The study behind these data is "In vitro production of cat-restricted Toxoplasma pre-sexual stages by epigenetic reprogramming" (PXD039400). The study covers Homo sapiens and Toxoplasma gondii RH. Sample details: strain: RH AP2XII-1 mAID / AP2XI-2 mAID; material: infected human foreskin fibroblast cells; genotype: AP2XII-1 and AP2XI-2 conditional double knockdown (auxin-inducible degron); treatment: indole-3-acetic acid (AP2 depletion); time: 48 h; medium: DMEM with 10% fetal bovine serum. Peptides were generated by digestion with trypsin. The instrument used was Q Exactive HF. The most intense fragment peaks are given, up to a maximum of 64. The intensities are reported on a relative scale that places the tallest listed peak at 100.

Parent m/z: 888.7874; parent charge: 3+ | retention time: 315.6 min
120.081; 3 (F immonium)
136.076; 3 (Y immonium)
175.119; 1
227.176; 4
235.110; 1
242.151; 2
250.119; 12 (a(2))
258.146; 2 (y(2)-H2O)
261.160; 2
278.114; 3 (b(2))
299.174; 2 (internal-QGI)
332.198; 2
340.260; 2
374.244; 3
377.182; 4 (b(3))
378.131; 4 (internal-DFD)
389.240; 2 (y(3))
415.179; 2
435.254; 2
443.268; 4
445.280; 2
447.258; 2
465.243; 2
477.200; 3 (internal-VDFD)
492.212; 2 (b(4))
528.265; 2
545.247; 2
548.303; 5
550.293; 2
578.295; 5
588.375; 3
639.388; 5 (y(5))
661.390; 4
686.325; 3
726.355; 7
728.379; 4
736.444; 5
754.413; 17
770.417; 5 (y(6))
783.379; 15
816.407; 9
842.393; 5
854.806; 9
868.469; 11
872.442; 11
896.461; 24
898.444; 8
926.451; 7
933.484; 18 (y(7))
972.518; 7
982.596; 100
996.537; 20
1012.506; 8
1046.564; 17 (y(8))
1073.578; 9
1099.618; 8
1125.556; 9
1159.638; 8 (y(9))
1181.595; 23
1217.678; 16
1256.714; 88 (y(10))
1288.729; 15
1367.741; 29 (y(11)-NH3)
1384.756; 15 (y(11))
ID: NYVDFDVEQGIQPLLYMHLIEK
Probability correct: 99%
PTMs: none
Monoisotopic mass: 2663.3305 Da
Intensity explained: 36%
Bonds covered: 11 of 21
Precursor neutral mass: 2663.340 Da
Stretches of unproven order: N1-Y2, F5-I11, H18-L19, I20-K22